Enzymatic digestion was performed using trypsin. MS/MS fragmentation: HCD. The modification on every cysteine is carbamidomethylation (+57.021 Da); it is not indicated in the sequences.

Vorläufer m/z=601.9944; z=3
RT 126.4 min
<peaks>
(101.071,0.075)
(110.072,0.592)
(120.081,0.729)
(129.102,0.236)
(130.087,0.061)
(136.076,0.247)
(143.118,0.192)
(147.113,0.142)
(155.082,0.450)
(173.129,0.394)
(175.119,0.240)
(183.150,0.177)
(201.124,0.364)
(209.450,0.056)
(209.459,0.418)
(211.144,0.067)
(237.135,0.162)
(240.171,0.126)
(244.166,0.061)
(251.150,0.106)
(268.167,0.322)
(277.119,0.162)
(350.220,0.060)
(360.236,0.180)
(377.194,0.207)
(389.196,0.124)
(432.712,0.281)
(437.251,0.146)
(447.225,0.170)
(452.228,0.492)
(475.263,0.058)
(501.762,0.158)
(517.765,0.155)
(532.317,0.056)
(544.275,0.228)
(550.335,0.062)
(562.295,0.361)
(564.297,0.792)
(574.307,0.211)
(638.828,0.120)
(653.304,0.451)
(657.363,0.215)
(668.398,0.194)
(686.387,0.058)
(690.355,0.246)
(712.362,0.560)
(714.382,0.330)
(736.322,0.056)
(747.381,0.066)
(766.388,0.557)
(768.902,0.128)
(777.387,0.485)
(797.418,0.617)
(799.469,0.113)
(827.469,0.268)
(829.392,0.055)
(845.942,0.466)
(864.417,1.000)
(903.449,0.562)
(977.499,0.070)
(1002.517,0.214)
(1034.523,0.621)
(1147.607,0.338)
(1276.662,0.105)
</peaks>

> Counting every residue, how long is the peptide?
17 amino acid residues.

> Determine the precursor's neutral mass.
The value is 1802.961 Da, the product of (m/z − 1.00728) and 3.

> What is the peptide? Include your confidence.
1. IPGIFELGISSQSDRGK 99%

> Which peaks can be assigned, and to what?
101.071 (imm. Q); 120.081 (imm. F); 129.102 (y1-H2O); 130.087 (y1-NH3); 147.113 (y1); 155.082 (internal PG); 173.129 (internal IS-CO); 183.150 (a2); 201.124 (internal IS); 211.144 (b2); 240.171 (a3); 268.167 (b3); 277.119 (internal FE); 360.236 (y3); 389.196 (y7++); 432.712 (y8++); 447.225 (internal GIFE); 475.263 (y4); 517.765 (y10++); 544.275 (internal PGIFE); 562.295 (y5); 564.297 (y16+++); 574.307 (y11++); 638.828 (y12++); 657.363 (b6); 690.355 (y6); 712.362 (y13++); 768.902 (y14++); 777.387 (y7); 797.418 (y15++); 799.469 (a8); 827.469 (b8); 845.942 (y16++); 864.417 (y8); 977.499 (y9); 1034.523 (y10); 1147.607 (y11)